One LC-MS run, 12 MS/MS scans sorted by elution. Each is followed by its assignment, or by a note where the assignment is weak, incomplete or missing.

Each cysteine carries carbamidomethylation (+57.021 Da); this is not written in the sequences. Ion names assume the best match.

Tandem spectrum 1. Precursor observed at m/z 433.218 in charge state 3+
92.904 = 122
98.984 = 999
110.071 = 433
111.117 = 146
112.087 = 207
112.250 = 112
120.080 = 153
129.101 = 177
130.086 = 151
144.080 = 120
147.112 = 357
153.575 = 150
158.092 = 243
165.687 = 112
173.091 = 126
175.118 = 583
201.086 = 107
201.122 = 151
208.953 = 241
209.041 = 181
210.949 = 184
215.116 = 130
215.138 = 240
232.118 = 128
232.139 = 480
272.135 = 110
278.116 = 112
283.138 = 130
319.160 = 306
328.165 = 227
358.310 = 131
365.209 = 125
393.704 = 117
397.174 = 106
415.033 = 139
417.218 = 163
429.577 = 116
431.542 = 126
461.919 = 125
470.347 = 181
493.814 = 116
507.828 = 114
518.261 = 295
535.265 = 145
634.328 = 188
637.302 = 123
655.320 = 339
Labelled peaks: 175.118 is y(1) +R | 417.218 is y(4) +AGN | 518.261 is y(5) +T | 655.320 is y(6) +H | 328.165 is y(6)++ | 158.092 is y(1)-NH3 | 272.135 is y(2)-NH3 | 637.302 is y(6)-H2O | 319.160 is y(6)-H2O++ | 215.138 is a(2) | 110.071 is H immonium | 112.087 is R-NH3 immonium
Suggested sequence: IEADTIHTAGNR (prob. 0.90)
Explained intensity: 34%
Backbone bonds with an ion: 4 of 11

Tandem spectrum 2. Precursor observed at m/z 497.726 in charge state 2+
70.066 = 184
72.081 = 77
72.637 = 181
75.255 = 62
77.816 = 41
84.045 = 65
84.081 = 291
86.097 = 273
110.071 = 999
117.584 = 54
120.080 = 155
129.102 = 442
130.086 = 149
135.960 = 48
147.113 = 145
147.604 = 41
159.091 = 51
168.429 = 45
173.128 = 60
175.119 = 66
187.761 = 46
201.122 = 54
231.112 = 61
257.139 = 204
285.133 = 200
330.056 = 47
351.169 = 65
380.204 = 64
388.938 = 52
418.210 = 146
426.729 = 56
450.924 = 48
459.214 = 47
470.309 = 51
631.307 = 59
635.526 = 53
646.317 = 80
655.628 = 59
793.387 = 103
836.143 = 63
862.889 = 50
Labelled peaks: 147.113 is y(1) +K | 351.169 is y(3) +GM(ox) | 285.133 is b(2) +HF | 129.102 is y(1)-H2O | 130.086 is y(1)-NH3 | 418.210 is y(4)-CH4SO | 793.387 is y(7)-CH4SO | 380.204 is b(3)-H2O | 257.139 is a(2) | 84.081 is K-NH3 immonium | 86.097 is L/I immonium | 110.071 is H immonium | 120.080 is F immonium
Suggested sequence: HFLDMGM(ox)K (prob. 0.75); or HFLDM(ox)GMK (prob. 0.15)
The peaks do not settle the modification site.

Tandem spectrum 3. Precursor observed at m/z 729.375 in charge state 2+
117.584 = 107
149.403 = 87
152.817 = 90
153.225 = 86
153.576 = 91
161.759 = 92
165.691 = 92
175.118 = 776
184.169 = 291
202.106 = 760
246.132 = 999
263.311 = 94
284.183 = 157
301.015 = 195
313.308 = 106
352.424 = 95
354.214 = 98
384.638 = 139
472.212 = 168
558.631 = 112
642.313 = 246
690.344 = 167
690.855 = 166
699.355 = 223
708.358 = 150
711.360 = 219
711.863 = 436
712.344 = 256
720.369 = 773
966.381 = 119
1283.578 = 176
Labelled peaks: 175.118 is y(1) +R | 472.212 is b(4) | 699.355 is b(6) +NL | 642.313 is b(11)++ | 720.369 is p-H2O++
Suggested sequence: RAEDNLRELADR (prob. 0.90)
Explained intensity: 29%
Backbone bonds with an ion: 3 of 11

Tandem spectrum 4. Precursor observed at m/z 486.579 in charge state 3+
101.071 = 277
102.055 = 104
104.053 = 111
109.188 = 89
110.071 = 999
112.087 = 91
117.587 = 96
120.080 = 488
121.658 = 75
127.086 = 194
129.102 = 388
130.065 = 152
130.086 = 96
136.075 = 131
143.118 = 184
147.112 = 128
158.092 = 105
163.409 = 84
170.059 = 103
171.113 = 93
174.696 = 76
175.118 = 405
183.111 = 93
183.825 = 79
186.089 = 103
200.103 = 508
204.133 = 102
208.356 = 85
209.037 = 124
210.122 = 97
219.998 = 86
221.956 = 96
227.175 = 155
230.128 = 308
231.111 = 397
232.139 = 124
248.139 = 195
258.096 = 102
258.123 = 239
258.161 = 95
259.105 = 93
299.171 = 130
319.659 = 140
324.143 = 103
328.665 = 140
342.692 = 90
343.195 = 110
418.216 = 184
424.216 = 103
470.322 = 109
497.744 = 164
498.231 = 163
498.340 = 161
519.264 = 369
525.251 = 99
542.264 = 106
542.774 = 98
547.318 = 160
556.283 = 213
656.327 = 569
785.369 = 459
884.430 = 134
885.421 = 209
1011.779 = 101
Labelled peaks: 175.118 is y(1) +R | 232.139 is y(2) +G | 418.216 is y(3) +W | 519.264 is y(4) +T | 656.327 is y(5) +H | 328.665 is y(5)++ | 785.369 is y(6) +E | 884.430 is y(7) +V | 542.264 is y(9)++ +AQ | 158.092 is y(1)-NH3 | 319.659 is y(5)-H2O++ | 497.744 is y(8)-H2O++ | 498.231 is y(8)-NH3++ | 258.123 is b(2)-H2O | 259.105 is b(2)-NH3 | 556.283 is b(5)-H2O | 101.071 is a(1) | 248.139 is a(2) | 143.118 is VA-CO internal | 171.113 is VA internal | 200.103 is AQ internal | 299.171 is VAQ internal | 102.055 is E immonium | 110.071 is H immonium | 112.087 is R-NH3 immonium | 120.080 is F immonium
Suggested sequence: QFVAQVEHTWGR (prob. 0.99)
Explained intensity: 57%
Backbone bonds with an ion: 8 of 11

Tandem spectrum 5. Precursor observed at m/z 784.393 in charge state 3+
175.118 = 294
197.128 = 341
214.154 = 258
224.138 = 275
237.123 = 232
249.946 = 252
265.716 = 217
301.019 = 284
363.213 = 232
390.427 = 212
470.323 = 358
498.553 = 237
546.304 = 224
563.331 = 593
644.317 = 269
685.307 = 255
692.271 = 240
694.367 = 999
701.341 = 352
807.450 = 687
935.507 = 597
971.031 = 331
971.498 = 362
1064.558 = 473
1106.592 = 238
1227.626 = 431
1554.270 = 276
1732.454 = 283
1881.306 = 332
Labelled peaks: 175.118 is y(1) +R | 563.331 is y(4) +FQI | 694.367 is y(5) +M | 807.450 is y(6) +L | 935.507 is y(7) +Q | 1064.558 is y(8) +E | 1227.626 is y(9) +Y | 644.317 is b(6) | 701.341 is b(7) +G | 546.304 is y(4)-NH3
Suggested sequence: LSEKGEGPPQTYEQLMFQIR (prob. 0.90)
Explained intensity: 49%
Backbone bonds with an ion: 9 of 19

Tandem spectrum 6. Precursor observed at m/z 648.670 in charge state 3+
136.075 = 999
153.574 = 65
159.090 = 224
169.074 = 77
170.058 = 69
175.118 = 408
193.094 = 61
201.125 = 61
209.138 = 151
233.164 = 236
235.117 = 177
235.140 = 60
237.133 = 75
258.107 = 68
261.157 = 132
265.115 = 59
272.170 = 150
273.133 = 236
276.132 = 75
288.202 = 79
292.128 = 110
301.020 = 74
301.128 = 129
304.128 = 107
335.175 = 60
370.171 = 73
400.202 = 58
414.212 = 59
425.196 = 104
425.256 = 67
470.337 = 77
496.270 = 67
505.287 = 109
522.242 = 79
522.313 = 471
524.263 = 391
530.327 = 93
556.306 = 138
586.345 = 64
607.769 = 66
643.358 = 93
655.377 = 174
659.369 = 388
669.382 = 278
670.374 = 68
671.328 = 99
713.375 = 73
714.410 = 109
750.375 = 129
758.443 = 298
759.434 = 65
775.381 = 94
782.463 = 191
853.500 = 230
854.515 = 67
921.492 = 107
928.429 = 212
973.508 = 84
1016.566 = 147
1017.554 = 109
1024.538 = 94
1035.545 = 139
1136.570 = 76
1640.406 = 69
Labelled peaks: 175.118 is y(1) +R | 288.202 is y(2) +L | 425.256 is y(3) +H | 522.313 is y(4) +P | 669.382 is y(5) +F | 782.463 is y(6) +L | 853.500 is y(7) +A | 1016.566 is y(8) +Y | 237.133 is b(2) +HV | 425.196 is b(4) +GM | 524.263 is b(5) +V | 671.328 is b(6) +F | 400.202 is b(7)++ +Q | 928.429 is b(8) +E | 505.287 is y(4)-NH3 | 209.138 is a(2) | 496.270 is a(5) | 233.164 is LF-CO internal | 235.117 is PH internal | 258.107 is QE internal | 261.157 is LF internal | 276.132 is FQ internal | 136.075 is Y immonium
Suggested sequence: HVGMVFQEYALFPHLR (prob. 0.99)
Explained intensity: 52%
Backbone bonds with an ion: 13 of 15
Probably co-isolated: KVVNDVPSANYVEELLR [z=3] - 530.327 is y(4) | 556.306 is b(5) | 655.377 is b(6) | 659.369 is y(5) | 1024.538 is b(10) | 1035.545 is y(8)

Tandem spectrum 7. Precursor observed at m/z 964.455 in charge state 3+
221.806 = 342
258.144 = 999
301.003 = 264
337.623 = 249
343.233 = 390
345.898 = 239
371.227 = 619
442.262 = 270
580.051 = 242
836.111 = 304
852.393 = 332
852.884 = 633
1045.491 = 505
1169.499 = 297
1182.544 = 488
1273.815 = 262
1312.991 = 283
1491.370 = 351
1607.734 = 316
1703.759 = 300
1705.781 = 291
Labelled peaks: 1045.491 is y(9) | 1182.544 is y(10) +H | 1703.759 is y(14) | 852.393 is y(14)++ | 258.144 is b(3) +SGL | 371.227 is b(4) +L | 343.233 is a(4)
Suggested sequence: SGLLIAMGTDAGTPFNYHGENAQELER (prob. 0.60)

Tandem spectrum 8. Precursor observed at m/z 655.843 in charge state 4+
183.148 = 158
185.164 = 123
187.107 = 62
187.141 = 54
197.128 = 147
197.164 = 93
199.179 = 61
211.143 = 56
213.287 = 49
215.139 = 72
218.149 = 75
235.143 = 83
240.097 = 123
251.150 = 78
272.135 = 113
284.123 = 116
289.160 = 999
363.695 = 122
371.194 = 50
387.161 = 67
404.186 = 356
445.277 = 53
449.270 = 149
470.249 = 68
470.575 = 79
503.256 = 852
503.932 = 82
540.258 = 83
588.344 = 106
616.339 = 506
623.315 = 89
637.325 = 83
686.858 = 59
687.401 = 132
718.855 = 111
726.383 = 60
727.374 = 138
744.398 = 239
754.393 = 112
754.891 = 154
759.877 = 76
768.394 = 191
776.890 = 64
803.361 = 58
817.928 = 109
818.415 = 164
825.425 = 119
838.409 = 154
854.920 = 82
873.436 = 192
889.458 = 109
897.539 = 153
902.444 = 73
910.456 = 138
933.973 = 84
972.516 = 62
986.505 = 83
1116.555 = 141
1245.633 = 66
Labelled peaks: 289.160 is y(2) +NR | 404.186 is y(3) +D | 503.256 is y(4) +V | 616.339 is y(5) +L | 744.398 is y(6) +Q | 873.436 is y(7) +E | 197.128 is b(2) +VP | 1116.555 is b(10) | 686.858 is b(12)++ +KQ | 768.394 is b(13)++ +Y | 817.928 is b(14)++ +V | 272.135 is y(2)-NH3 | 387.161 is y(3)-NH3 | 726.383 is y(6)-H2O | 727.374 is y(6)-NH3 | 363.695 is y(6)-H2O++ | 759.877 is b(13)-NH3++ | 215.139 is TI internal | 284.123 is PGE internal | 371.194 is IEQ internal
Suggested sequence: VPGEFKDETIKQYVIEQLVDNR (prob. 0.99)
Explained intensity: 55%
Backbone bonds with an ion: 11 of 21

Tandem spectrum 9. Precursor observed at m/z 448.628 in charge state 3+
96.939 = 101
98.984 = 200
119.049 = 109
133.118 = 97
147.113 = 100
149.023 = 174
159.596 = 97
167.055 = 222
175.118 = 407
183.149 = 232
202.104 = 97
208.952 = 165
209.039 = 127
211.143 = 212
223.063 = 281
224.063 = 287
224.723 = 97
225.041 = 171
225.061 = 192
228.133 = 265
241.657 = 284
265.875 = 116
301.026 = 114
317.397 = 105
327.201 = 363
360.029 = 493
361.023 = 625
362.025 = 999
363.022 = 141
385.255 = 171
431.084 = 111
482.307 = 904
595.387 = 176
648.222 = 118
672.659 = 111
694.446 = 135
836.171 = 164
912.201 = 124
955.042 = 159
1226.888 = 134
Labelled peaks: 175.118 is y(1) +R | 385.255 is y(3) +PL | 482.307 is y(4) +P | 241.657 is y(4)++ | 595.387 is y(5) +I | 228.133 is b(2) +LN | 327.201 is b(3) +V
Suggested sequence: LNVIPIVIPPLR (prob. 0.99)
Explained intensity: 28%
Backbone bonds with an ion: 6 of 11

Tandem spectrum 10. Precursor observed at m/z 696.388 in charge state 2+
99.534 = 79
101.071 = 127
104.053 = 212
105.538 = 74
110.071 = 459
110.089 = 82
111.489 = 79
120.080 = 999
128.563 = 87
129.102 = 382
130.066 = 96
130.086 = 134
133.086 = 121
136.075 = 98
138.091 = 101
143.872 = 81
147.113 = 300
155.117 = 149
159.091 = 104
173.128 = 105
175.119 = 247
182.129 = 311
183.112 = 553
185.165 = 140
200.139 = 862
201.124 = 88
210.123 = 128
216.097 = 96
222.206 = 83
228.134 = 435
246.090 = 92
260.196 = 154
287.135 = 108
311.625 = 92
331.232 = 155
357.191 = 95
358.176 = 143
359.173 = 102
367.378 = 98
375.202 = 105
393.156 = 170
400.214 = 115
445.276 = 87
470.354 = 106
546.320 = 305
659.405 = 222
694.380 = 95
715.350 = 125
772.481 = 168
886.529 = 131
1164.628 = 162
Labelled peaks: 147.113 is y(1) +K | 260.196 is y(2) +L | 331.232 is y(3) +A | 445.276 is y(4) +N | 546.320 is y(5) +T | 659.405 is y(6) +I | 772.481 is y(7) +L | 886.529 is y(8) +N | 1164.628 is y(10) +FM | 228.134 is b(2) +QV | 375.202 is b(3) +F | 129.102 is y(1)-H2O | 130.086 is y(1)-NH3 | 210.123 is b(2)-H2O | 357.191 is b(3)-H2O | 358.176 is b(3)-NH3 | 715.350 is b(6)-H2O | 101.071 is a(1) | 200.139 is a(2) | 216.097 is TN internal | 246.090 is MN internal | 287.135 is TNA internal | 359.173 is MNL internal | 393.156 is FMN internal | 400.214 is ITNA internal | 104.053 is M immonium | 120.080 is F immonium
Suggested sequence: QVFMNLITNALK (prob. 0.99)
Explained intensity: 63%
Backbone bonds with an ion: 10 of 11

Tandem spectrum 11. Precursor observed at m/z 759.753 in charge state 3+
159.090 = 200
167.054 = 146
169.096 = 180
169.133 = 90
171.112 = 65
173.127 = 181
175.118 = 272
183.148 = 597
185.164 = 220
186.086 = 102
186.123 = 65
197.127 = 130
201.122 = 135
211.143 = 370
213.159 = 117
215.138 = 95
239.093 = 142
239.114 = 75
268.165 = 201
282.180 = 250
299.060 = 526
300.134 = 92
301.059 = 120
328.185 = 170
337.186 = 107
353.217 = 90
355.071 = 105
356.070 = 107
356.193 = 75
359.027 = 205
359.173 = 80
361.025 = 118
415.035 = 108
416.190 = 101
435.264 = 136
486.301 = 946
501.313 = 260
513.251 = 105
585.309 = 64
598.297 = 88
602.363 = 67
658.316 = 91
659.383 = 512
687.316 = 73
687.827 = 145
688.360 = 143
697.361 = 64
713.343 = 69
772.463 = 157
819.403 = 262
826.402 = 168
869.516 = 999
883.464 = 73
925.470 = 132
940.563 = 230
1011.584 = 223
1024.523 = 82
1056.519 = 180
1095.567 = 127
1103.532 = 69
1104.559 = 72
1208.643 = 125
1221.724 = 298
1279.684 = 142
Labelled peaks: 175.118 is y(1) +R | 602.363 is y(6) | 659.383 is y(7) +G | 772.463 is y(8) +I | 869.516 is y(9) +P | 435.264 is y(9)++ | 940.563 is y(10) +A | 1011.584 is y(11) +A | 1221.724 is y(13) +PL | 213.159 is b(2) +LV | 328.185 is b(3) +D | 658.316 is b(6) +IGC | 826.402 is b(8) +PA | 925.470 is b(9) +V | 1056.519 is b(10) +M | 1024.523 is y(21)-NH3++ | 185.164 is a(2) | 268.165 is PAV internal | 282.180 is PLA internal | 353.217 is PLAA internal
Suggested sequence: LVDIGCPAVMPLAAPIGSGLGIR (prob. 0.99)
Explained intensity: 39%
Backbone bonds with an ion: 13 of 22

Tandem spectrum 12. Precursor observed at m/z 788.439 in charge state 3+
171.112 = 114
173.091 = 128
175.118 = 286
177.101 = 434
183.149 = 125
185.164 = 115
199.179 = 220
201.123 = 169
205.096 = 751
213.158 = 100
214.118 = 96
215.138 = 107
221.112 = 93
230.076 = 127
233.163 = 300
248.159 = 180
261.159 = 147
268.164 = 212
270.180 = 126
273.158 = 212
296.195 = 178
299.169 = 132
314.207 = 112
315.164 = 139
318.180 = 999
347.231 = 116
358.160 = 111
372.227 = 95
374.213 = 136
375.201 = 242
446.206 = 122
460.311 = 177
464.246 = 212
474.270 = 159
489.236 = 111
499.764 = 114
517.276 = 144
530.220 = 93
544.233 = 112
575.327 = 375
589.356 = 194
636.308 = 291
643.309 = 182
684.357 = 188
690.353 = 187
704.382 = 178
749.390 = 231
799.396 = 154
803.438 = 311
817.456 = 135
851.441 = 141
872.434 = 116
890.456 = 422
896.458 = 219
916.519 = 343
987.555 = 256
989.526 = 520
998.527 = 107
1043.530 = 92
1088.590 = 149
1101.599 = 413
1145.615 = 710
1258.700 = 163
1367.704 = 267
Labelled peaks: 517.276 is y(4) | 872.434 is y(7) +FHA | 1367.704 is y(12) | 684.357 is y(12)++ | 173.091 is b(2) +AT | 268.164 is b(3)-H2O
Suggested sequence: ATLANVISLLPIDAVFHAPSWK (prob. 0.60)
Probably co-isolated: LGDISYWGPEAEFFIFDQAR [z=3] - 171.112 is b(2) | 175.118 is y(1) | 374.213 is y(3) | 489.236 is y(4) | 636.308 is y(5) | 749.390 is y(6) | 896.458 is y(7) | 1043.530 is y(8)

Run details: The biological material was derived from Nitrospira moscoviensis. Sample details: run type: fraction series; strain: M-1; genome: NZ_CP011801.1; material: cells; medium: NOB mineral salts medium with nitrite; setting: membrane bioreactor, steady state; extract: soluble protein fraction, high pH reversed-phase fractionated; fraction: high pH fraction 8. Proteolysis was carried out with trypsin. The instrument used was Q Exactive.